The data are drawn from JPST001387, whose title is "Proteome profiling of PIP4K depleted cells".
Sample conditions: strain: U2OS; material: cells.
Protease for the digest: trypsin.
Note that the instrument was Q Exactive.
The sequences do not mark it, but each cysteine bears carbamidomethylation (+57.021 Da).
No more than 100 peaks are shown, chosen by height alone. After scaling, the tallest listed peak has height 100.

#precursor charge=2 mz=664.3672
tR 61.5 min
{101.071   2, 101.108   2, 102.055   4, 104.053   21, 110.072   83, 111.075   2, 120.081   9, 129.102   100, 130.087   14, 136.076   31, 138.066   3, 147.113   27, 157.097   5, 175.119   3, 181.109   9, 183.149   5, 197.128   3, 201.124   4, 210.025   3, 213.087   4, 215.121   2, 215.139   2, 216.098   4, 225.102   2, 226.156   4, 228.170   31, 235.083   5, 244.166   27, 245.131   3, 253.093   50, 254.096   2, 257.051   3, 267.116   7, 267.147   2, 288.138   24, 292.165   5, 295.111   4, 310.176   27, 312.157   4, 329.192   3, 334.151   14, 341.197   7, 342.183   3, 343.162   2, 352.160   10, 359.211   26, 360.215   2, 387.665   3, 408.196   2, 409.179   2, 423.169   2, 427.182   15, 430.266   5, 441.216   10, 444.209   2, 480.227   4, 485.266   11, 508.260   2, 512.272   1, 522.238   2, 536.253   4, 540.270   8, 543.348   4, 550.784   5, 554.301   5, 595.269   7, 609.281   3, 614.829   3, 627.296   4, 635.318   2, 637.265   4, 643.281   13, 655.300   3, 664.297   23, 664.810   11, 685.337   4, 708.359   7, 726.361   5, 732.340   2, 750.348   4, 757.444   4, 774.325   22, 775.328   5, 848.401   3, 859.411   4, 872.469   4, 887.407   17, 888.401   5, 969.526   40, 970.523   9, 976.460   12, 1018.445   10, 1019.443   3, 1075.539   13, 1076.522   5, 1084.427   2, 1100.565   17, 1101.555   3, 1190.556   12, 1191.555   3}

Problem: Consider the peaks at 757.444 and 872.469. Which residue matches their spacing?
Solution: A gap of 115.025 fits aspartate (D), residue mass 115.027.

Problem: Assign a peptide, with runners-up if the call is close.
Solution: VKMPDVDISVPK [secure]

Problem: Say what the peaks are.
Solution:
129.102: y(1)-H2O
969.526: y(9)
228.170: b(2)
244.166: y(2)
147.113: y(1)
359.211: b(3)
104.053: immonium M
1100.565: y(10)
427.182: int PDVD
130.087: y(1)-NH3
485.266: y(9) 2+
970.523: y(9) isotope
341.197: b(3)-H2O
430.266: y(4)
550.784: y(10) 2+
757.444: y(7)
543.348: y(5)
627.296: int PDVDIS
312.157: int PDV
226.156: y(2)-H2O
872.469: y(8)
614.829: y(11) 2+
342.183: b(3)-NH3
360.215: b(3) isotope
101.108: immonium K
Probably mixed in: HDVGAYMLMYK, 2+, precursor 664.31. Ions: b(2) 253.093, y(2) 310.176, b(3) 352.160, y(3) 441.216, y(4) 554.301, b(6) 643.281, y(5) 685.337, b(7) 774.325, y(6) 848.401, b(8) 887.407, y(8) 976.460, b(9) 1018.445, y(10) 1190.556